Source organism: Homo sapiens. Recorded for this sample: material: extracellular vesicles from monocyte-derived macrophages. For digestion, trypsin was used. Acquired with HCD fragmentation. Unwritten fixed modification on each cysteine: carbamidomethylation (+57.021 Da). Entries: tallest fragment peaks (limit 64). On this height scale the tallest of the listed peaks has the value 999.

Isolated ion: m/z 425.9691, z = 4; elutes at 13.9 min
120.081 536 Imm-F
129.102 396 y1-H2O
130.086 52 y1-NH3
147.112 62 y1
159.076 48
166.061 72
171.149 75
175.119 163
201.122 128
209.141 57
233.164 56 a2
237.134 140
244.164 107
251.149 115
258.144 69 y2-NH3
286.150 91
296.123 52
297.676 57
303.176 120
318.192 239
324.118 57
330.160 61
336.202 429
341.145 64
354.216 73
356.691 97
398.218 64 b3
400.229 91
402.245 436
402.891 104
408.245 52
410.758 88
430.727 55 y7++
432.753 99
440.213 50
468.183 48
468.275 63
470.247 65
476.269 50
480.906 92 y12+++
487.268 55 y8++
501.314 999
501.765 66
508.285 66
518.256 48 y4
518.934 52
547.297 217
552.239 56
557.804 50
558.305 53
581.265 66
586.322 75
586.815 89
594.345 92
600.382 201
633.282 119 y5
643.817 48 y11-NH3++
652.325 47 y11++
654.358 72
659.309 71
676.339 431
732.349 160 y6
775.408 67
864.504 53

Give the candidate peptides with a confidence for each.
FIHQSDLKVDENQK
Certainty: secure, 99%